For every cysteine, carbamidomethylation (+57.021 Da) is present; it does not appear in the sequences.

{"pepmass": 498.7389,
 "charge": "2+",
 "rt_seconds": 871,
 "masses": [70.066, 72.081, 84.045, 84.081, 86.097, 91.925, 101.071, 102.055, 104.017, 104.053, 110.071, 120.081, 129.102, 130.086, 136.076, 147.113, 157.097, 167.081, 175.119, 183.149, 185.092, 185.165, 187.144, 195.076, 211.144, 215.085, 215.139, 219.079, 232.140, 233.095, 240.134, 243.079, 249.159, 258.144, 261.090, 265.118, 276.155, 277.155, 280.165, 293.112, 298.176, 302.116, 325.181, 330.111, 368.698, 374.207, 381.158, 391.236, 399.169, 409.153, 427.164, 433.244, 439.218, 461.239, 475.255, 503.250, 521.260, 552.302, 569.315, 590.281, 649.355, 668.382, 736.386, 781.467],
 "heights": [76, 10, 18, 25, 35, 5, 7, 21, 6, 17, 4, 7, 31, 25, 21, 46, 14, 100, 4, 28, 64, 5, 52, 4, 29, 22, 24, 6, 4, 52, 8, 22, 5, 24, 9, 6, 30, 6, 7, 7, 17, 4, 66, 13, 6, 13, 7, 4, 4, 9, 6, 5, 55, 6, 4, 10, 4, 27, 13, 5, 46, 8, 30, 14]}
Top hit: EMSPLYEK
Assignment confidence: 99%
Lower-ranked matches: none close
Chemical formula: C44H69N9O15S
Calculated mass: 995.4634 Da
Intensity explained: 81%
Bonds covered: 6 of 7
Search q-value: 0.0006
Organism: Acetivibrio thermocellus
Neutral mass: 995.463 Da
Order taken from the database: E1-M2
Labelled peaks:
m/z 70.07: immonium P
m/z 84.05: immonium E-H2O
m/z 84.08: immonium K-NH3
m/z 86.10: immonium L/I
m/z 102.06: a_1
m/z 104.05: immonium M
m/z 129.10: y_1-H2O
m/z 130.09: y_1-NH3
m/z 136.08: immonium Y
m/z 147.11: y_1
m/z 157.10: internal SP-CO
m/z 167.08: internal SP-H2O
m/z 183.15: internal PL-CO
m/z 185.09: internal SP
m/z 211.14: internal PL
m/z 219.08: internal MS
m/z 233.10: a_2
m/z 243.08: b_2-H2O
m/z 249.16: internal LY-CO
m/z 258.14: y_2-H2O
m/z 261.09: b_2
m/z 265.12: internal YE-CO
m/z 276.16: y_2
m/z 277.16: internal LY
m/z 280.17: internal SPL-H2O
m/z 293.11: internal YE
m/z 298.18: internal SPL
m/z 325.18: y_5++
m/z 330.11: b_3-H2O
m/z 368.70: y_6++
m/z 374.21: internal PLY
m/z 427.16: b_4-H2O
m/z 439.22: y_3
m/z 461.24: internal SPLY
m/z 503.25: internal PLYE
m/z 552.30: y_4
m/z 649.36: y_5
m/z 736.39: y_6

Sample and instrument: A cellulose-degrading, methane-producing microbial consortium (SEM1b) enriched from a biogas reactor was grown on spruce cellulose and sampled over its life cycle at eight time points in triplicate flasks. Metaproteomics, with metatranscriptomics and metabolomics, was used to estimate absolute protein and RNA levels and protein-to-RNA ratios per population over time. Sample conditions: organism: SEM1b microbial consortium (Ruminiclostridium thermocellum, Coprothermobacter proteolyticus, Methanothermobacter thermautotrophicus and others); material: cells from culture; medium: spruce cellulose medium; time: 13 h. Proteins were proteolysed with trypsin. Measured on Q Exactive (HCD).